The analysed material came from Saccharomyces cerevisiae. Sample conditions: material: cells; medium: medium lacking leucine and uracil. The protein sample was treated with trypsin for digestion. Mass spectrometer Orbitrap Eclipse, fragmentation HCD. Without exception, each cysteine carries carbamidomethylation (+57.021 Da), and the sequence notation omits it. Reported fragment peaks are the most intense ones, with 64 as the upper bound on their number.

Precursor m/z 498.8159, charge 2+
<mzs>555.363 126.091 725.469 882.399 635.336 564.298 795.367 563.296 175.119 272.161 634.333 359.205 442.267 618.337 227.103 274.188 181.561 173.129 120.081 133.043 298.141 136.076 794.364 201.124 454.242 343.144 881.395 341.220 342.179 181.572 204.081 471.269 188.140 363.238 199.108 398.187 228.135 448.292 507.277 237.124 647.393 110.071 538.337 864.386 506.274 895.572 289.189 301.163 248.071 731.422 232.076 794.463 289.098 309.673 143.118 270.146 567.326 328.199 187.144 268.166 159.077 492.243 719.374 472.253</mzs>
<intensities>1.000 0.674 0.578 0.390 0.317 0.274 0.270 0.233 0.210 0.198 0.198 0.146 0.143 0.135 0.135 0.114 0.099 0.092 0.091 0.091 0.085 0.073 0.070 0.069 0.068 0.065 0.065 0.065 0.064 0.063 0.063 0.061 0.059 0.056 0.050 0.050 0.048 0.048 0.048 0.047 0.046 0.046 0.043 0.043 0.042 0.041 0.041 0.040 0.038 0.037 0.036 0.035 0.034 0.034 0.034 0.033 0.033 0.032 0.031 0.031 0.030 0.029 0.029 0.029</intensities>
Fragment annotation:
126.09	imm. K(ac)-NH3
143.12	imm. K(ac)
175.12	y1+
272.16	b2+
363.24	y5++
442.27	b3+
448.29	y6++
538.34	y4-NH3+
555.36	y4+
725.47	y5+
895.57	y6+
Candidates: {"TK[Acetyl]K[Acetyl]PK[Acetyl]LR": "90%"}
Elemental formula: C45H81N13O12
Calculated monoisotopic mass: 995.6128 Da
Precursor mass error: +4.5 ppm
Bond coverage: 4 of 6
From protein: tRNA (uracil(54)-C(5))-methyltransferase (TRM2, P33753)
Protein positions: 103-109
Organism: Saccharomyces cerevisiae
Neutral mass: 995.617 Da